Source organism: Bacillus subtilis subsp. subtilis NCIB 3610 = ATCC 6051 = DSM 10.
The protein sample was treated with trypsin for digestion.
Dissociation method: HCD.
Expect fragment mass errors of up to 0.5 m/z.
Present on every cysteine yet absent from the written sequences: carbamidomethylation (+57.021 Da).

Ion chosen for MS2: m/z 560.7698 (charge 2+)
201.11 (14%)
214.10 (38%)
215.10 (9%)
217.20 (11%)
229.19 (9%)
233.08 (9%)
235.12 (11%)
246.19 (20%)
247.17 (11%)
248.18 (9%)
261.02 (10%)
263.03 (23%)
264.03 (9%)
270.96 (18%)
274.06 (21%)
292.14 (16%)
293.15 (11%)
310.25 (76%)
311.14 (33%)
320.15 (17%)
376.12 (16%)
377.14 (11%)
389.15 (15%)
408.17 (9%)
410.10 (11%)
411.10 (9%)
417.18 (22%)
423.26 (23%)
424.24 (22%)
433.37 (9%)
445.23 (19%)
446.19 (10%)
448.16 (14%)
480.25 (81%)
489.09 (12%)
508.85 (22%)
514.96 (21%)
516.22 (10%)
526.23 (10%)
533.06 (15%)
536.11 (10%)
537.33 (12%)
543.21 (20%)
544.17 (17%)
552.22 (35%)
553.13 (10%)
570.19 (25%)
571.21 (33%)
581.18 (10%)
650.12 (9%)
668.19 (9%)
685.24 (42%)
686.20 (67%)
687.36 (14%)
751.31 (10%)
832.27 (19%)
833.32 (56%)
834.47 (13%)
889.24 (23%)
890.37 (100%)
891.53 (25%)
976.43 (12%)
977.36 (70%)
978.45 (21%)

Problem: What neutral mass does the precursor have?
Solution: 1119.525 Da, obtained as 2 × (m/z − 1.00728).

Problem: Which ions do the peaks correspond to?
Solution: {"310.25": "y2", "423.26": "y3", "570.19": "y4", "685.24": "y5", "832.27": "y6", "889.24": "y7", "445.23": "y7 2+", "976.43": "y8", "292.14": "y2-H2O", "214.10": "b3-H2O", "270.96": "b4-H2O", "533.06": "b6-H2O", "261.02": "a4"}

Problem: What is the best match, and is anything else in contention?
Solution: GSSGFDFLYK, firm

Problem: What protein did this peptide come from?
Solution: Putative aliphatic sulfonates-binding protein (ssuA, P40400), residues 143 to 152.

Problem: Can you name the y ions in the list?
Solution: y2, y3, y4, y5, y6, y7 and y8.

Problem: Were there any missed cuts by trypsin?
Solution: There are none.

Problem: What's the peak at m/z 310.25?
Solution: m/z 310.25 corresponds to y2, i.e. the last 2 residues (YK), charge 1+.